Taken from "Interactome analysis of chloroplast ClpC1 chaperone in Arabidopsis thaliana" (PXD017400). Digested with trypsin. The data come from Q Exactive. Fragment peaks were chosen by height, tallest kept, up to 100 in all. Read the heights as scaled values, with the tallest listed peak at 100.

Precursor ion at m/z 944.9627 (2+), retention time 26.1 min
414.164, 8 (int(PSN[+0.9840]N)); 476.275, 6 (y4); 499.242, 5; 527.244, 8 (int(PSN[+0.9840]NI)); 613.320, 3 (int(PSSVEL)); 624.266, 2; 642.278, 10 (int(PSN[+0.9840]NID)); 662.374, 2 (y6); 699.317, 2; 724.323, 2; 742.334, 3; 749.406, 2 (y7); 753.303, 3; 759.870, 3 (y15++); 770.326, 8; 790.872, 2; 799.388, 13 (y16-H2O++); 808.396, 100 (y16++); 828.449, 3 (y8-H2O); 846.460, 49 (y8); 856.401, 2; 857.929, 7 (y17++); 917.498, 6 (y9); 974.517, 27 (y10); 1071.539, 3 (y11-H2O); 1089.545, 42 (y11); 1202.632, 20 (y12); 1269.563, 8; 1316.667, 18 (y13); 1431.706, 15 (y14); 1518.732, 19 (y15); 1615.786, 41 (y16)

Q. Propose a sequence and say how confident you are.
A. SSVPSN[+0.9840]NIDGAPSSVELSK
Probability: 95%

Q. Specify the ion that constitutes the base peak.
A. The peak at m/z 808.396 comes from y16++, that is, the last 16 residues (PSNNIDGAPSSVELSK), charge 2+.

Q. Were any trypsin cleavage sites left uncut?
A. Missed sites: 0.

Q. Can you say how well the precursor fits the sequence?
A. Against the calculated m/z of 944.9604, the error is +2.5 ppm.